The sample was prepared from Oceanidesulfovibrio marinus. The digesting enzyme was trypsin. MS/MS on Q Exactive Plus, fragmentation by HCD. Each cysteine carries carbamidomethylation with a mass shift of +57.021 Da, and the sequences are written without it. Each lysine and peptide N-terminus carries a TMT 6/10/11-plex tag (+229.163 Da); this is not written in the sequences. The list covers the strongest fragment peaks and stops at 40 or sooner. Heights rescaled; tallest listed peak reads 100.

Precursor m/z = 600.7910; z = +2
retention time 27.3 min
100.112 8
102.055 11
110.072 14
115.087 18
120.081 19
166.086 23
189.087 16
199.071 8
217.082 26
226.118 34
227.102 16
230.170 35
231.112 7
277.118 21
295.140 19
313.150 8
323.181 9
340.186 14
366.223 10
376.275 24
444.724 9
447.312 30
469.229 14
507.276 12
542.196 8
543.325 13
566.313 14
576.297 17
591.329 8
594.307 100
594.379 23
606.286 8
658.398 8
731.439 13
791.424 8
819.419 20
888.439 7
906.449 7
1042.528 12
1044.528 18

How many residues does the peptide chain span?
The peptide has 9 residues.

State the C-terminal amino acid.
Phenylalanine, F.

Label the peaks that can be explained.
166.086 (y1); 507.276 (b3); 594.307 (b4); 819.419 (b6); 906.449 (b7); 277.118 (y2-H2O); 576.297 (b4-H2O); 888.439 (b7-H2O); 566.313 (a4); 791.424 (a6); 295.140 (int. SPQ-H2O); 313.150 (int. SPQ); 102.055 (imm(E)); 120.081 (imm(F)); 230.170 (intact tag)

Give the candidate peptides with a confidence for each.
GYGSPQSEF
How sure: 0.99